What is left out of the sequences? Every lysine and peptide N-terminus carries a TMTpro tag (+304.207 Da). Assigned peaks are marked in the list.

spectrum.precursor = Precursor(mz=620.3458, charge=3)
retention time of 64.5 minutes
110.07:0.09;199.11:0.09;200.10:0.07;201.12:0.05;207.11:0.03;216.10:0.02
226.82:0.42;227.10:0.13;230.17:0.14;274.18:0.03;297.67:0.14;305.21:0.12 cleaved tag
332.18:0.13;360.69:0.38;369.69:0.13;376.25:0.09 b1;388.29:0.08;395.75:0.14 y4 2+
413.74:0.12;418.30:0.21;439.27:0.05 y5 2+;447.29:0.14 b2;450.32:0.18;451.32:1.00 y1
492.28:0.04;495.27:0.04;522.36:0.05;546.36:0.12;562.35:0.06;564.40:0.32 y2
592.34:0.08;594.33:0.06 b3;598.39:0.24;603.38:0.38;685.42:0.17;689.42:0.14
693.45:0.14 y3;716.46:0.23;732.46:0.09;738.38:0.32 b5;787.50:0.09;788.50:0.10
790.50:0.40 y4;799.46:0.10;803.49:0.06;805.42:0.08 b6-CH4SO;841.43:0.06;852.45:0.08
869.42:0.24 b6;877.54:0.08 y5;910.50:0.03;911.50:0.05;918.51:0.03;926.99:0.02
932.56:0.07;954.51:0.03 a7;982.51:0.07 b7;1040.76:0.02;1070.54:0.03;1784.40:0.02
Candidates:
1. AAM(+15.99)SGMLSPELK: 99%
Precursor mass error: -1.8 ppm
Precursor neutral mass: 1858.016 Da
Residues whose order the peaks leave open: S4-G5

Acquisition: Proteins were digested with trypsin. Tandem mass spectra were obtained on Orbitrap Fusion Lumos.